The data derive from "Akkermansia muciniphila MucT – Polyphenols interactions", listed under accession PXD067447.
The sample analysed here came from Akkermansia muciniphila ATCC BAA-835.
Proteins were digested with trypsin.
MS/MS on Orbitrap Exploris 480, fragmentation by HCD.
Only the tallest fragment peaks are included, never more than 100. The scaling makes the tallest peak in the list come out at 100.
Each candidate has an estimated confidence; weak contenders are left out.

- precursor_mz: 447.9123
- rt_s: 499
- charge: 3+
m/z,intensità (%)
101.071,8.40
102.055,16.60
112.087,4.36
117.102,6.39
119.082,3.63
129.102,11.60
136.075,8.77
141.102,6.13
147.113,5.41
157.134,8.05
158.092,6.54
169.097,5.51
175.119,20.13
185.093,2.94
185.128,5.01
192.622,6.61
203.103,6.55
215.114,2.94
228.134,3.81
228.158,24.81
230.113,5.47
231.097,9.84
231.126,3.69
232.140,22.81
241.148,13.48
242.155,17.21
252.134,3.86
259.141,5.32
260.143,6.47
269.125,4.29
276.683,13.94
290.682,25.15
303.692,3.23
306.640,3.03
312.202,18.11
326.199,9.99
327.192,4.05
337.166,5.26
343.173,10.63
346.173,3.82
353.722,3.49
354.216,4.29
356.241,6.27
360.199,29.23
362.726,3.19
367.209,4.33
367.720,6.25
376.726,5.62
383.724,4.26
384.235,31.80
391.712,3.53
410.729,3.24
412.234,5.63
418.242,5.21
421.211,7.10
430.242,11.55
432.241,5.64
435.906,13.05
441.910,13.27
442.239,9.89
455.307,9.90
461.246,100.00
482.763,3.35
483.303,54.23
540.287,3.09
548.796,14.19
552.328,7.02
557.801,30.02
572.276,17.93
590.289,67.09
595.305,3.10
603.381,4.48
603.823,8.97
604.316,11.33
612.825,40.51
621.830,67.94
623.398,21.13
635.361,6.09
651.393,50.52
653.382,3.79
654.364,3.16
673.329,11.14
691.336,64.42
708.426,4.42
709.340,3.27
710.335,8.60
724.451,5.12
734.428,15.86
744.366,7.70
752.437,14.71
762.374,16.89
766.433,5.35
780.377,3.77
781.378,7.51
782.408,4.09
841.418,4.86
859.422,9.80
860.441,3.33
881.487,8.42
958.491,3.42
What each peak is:
- y1 +R, 175.119
- y2 +G, 232.140
- y3 +Q, 360.199
- y4 +T, 461.246
- y4 2+, 231.126
- y5 +E, 590.289
- y6 +T, 691.336
- y6 2+, 346.173
- y7 +A, 762.374
- y8 +P, 859.422
- y9 +V, 958.491
- y10 2+ +R, 557.801
- y11 2+ +Q, 621.830
- b2 +VQ, 228.134
- b3 +R, 384.235
- b3 2+, 192.622
- b4 +V, 483.303
- b4 2+, 242.155
- b5 2+ +P, 290.682
- b6 +A, 651.393
- b6 2+, 326.199
- b7 +T, 752.437
- b7 2+, 376.726
- b8 +E, 881.487
- y1-NH3, 158.092
- y2-NH3, 215.114
- y3-NH3, 343.173
- y5-H2O, 572.276
- y6-H2O, 673.329
- y6-H2O 2+, 337.166
- y7-H2O, 744.366
- y8-H2O, 841.418
- y8-H2O 2+, 421.211
- y10-H2O 2+, 548.796
- y11-H2O 2+, 612.825
- b3-NH3, 367.209
- b7-H2O, 734.428
- b7-H2O 2+, 367.720
- b8-H2O 2+, 432.241
- b9-H2O 2+, 482.763
- a3, 356.241
- a4, 455.307
- a6, 623.398
- a7, 724.451
- precursor-H2O 3+, 441.910
- precursor-NH3 3+, 442.239
- int(PA-CO), 141.102
- int(PA), 169.097
- int(TE-CO), 203.103
- int(TQ), 230.113
- int(TE), 231.097
- imm Q, 101.071
- imm E, 102.055
- imm R-NH3, 112.087
Candidates, best first:
- VQRVPATETQGR (0.99)
Modified residues: none
Theoretical neutral mass: 1340.7161 Da
Bond coverage: 11 of 11
From protein: Peptide chain release factor 1 (prfA, B2UL99)
Precursor neutral mass: 1340.715 Da
Residues the ladder does not order: none